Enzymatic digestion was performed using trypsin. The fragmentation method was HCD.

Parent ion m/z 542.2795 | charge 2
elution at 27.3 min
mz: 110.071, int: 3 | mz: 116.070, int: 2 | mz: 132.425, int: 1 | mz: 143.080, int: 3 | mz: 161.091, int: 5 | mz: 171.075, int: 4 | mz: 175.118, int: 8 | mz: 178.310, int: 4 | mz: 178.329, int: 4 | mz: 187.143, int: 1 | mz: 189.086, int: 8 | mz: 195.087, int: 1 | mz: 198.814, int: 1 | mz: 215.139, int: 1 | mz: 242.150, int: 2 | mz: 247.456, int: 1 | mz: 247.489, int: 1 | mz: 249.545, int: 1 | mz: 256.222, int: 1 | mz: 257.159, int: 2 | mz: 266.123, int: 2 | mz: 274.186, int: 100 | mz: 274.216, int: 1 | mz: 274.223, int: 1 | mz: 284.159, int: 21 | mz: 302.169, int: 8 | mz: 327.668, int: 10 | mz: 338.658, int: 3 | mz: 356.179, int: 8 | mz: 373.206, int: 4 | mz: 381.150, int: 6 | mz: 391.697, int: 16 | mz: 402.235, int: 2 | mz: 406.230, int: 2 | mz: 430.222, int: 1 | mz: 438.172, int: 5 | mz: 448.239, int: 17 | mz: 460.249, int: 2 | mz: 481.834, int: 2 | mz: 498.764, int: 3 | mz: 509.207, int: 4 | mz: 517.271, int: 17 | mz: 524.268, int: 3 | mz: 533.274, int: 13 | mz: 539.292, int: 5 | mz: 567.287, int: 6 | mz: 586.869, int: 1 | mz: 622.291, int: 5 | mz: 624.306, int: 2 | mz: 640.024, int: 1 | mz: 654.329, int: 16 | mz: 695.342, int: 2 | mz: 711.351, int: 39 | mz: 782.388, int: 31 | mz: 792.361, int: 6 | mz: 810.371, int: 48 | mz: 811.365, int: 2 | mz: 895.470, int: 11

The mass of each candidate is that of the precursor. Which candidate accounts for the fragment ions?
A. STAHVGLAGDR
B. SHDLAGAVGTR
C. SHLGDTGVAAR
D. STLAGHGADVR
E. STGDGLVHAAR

Answer: D

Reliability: 0.99
Peak assignments:
ion	m/z
immonium H	110.07
a2+	161.09
b2-H2O+	171.08
y1+	175.12
int(TL-CO)	187.14
b2+	189.09
int(GH)	195.09
int(TL)	215.14
int(LAG)	242.15
y2-NH3+	257.16
int(AGH)	266.12
y2+	274.19
b3-H2O+	284.16
b3+	302.17
y6++	327.67
y7++	356.18
b4+	373.21
int(HGAD)	381.15
y8++	391.70
a5+	402.24
b5+	430.22
y9++	448.24
y4+	460.25
y10++	498.76
y5+	517.27
parent-H2O++	533.27
a6+	539.29
b6+	567.29
b7+	624.31
y6+	654.33
b8+	695.34
y7+	711.35
y8+	782.39
b9-H2O+	792.36
b9+	810.37
y9+	895.47